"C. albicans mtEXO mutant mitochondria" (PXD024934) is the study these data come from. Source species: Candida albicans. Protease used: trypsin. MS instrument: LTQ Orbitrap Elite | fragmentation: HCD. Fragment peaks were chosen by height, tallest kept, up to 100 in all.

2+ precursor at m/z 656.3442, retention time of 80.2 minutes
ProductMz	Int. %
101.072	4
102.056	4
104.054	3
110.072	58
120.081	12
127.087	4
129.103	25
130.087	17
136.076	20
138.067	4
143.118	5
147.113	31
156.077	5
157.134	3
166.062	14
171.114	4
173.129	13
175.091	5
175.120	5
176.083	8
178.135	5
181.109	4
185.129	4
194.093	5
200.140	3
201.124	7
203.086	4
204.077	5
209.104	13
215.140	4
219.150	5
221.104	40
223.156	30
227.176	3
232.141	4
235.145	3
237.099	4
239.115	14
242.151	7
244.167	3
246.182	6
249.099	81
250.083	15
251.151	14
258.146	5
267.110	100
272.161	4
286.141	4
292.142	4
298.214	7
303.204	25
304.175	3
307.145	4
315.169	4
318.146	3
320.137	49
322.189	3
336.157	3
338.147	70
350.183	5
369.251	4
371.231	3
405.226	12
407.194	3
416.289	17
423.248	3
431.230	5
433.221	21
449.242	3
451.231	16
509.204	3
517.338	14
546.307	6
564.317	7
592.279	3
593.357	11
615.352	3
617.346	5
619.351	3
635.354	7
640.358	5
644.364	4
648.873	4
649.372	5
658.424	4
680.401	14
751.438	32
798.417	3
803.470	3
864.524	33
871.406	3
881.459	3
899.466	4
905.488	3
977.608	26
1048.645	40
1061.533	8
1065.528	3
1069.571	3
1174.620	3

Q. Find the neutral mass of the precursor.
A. (m/z − 1.00728) × 2 = 1310.674 Da.

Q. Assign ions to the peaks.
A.
102.056	immonium E
104.054	immonium M
110.072	immonium H
129.103	y1-H2O
130.087	y1-NH3
147.113	y1
223.156	a2
251.151	b2
258.146	y2-H2O
407.194	y3
592.279	y5
649.372	b6
905.488	b9
1061.533	y10
1174.620	y11

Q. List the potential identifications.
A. HIGDLLANAMEK
Conf.: secure
Runners-up: nothing close

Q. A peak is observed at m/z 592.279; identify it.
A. m/z 592.279, ion y5, the last 5 residues (NAMEK), charge 1+.